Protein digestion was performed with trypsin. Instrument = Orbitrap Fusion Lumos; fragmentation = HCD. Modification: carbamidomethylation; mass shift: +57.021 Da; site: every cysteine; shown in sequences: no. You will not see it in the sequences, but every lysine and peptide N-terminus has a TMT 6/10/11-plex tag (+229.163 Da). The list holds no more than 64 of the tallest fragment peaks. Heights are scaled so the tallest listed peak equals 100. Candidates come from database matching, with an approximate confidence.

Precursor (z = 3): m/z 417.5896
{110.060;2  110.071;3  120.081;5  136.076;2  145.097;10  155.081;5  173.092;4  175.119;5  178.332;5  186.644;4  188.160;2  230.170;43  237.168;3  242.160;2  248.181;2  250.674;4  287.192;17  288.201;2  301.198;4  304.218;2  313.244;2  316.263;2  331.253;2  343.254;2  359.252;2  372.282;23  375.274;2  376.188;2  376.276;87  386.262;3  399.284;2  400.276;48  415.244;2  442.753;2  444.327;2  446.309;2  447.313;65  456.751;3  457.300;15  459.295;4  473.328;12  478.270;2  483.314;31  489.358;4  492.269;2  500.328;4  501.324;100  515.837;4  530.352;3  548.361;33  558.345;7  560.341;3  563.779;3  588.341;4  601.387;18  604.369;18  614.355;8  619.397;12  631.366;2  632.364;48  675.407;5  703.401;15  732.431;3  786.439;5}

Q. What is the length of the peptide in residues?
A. 8 amino acid residues.

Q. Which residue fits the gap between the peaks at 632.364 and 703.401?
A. The gap comes to 71.037. The residue that fits is alanine (A), residue mass 71.037.

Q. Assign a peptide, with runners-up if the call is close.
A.
#1 GITMATAK (confidence 99%)

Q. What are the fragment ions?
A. 376.28 = y1; 447.31 = y2; 548.36 = y3; 619.40 = y4; 287.19 = b1; 400.28 = b2; 501.32 = b3; 632.36 = b4; 703.40 = b5; 359.25 = y1-NH3; 530.35 = y3-H2O; 601.39 = y4-H2O; 301.20 = y4-H2O++; 732.43 = y5-H2O; 483.31 = b3-H2O; 614.36 = b4-H2O; 786.44 = b6-H2O; 372.28 = a2; 473.33 = a3; 604.37 = a4; 675.41 = a5; 145.10 = int AT-CO; 155.08 = int AT-H2O; 173.09 = int AT; 230.17 = whole tag

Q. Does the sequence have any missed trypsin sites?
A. No missed sites.

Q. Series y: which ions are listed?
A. y1, y2, y3 and y4.

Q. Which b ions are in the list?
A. b1, b2, b3, b4 and b5.

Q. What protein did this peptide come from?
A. Talin-1 (TLN1, Q9Y490), residues 2181 to 2188; the same sequence is also encoded elsewhere (other genes: 1).